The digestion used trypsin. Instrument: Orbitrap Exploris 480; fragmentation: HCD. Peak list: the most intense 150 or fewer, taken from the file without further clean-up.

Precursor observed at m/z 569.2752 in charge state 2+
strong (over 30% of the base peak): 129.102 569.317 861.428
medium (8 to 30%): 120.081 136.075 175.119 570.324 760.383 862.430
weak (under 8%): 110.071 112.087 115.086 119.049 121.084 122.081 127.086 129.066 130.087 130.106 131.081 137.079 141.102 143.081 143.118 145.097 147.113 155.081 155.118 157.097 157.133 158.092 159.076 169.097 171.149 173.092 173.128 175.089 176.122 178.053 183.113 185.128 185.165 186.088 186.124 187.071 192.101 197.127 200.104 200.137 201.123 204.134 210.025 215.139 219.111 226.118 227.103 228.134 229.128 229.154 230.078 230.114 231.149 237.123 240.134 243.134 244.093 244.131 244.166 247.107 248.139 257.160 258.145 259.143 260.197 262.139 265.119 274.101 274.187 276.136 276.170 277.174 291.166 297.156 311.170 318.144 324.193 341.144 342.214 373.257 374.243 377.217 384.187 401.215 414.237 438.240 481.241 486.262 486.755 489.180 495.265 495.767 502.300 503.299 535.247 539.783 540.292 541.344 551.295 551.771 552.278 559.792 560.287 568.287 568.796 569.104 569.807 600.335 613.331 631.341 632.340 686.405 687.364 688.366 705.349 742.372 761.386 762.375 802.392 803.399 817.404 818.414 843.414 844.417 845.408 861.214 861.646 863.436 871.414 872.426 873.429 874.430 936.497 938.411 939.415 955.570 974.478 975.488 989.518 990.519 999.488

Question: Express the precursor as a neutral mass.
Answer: Subtract 1.00728 from the m/z and multiply the result by 2: 1136.536 Da.

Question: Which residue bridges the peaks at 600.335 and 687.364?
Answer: The residue mass of serine (S) is 87.032, which matches the gap of 87.029.

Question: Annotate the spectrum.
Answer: 147.113 is y1 +K, 260.197 is y2 +I, 374.243 is y3 +N, 600.335 is y5 +PE, 687.364 is y6 +S, 802.392 is y7 +D, 873.429 is y8 +A, 974.478 is y9 +T, 265.119 is b2 +YT, 129.102 is y1-H2O, 130.087 is y1-NH3, 486.262 is y4-NH3, 247.107 is b2-H2O, 318.144 is b3-H2O, 237.123 is a2, 136.075 is imm. Y, 130.106 is y1-H2O iso1, 137.079 is imm. Y iso1, 688.366 is y6 iso1, 803.399 is y7 iso1, 874.430 is y8 iso1, 975.488 is y9 iso1

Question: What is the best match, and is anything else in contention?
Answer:
1) YTADSPENIK (secure, 99%)

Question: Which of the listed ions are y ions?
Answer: y1, y2, y3, y5, y6, y7, y8 and y9.

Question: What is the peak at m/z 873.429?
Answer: Identity of m/z 873.429: y8 - the last 8 residues (ADSPENIK), charge 1+.

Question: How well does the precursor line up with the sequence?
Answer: The expected m/z is 569.2748, making the error +0.8 ppm.

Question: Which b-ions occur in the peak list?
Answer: b2.